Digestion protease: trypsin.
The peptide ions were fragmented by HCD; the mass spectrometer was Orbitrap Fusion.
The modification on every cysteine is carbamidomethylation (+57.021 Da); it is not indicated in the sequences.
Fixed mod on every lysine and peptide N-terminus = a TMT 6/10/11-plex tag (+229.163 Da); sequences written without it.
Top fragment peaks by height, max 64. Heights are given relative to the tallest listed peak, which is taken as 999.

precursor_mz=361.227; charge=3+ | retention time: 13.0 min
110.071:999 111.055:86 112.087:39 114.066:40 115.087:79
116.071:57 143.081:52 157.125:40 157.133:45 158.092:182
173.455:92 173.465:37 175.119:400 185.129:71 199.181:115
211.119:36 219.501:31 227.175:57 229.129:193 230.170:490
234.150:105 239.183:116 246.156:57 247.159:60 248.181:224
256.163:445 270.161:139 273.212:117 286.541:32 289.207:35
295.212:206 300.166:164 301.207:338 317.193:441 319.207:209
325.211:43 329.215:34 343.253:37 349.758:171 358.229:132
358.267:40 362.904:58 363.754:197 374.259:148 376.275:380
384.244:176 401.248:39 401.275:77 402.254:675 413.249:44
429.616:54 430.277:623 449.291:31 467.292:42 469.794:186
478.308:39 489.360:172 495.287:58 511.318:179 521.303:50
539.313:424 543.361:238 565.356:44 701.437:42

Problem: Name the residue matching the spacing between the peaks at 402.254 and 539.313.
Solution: Measured gap 137.059 versus residue mass 137.059: a match to histidine (H).

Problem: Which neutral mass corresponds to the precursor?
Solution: 1080.659 Da, obtained as 3 × (m/z − 1.00728).

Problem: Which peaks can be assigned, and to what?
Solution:
175.119,y1 +R
246.156,y2 +A
317.193,y3 +A
430.277,y4 +I
543.361,y5 +L
301.207,b1 +A
402.254,b2 +T
539.313,b3 +H
270.161,b3 2+
158.092,y1-NH3
229.129,y2-NH3
300.166,y3-NH3
413.249,y4-NH3
384.244,b2-H2O
521.303,b3-H2O
273.212,a1
374.259,a2
511.318,a3
115.087,int AA-CO
143.081,int AA
157.133,int IA-CO
185.129,int IA
199.181,int LI-CO
227.175,int LI
256.163,int IAA
110.071,immonium H
112.087,immonium R-NH3
230.170,cleaved tag

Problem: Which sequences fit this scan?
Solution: {"ATHLIAAR": "99%"}

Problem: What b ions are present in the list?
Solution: b1, b2 and b3.

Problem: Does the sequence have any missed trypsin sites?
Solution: No missed sites.

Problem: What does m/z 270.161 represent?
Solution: m/z 270.161 is labelled b3 2+, which refers to the first 3 residues (ATH), charge 2+.

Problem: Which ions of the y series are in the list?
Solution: y1, y2, y3, y4 and y5.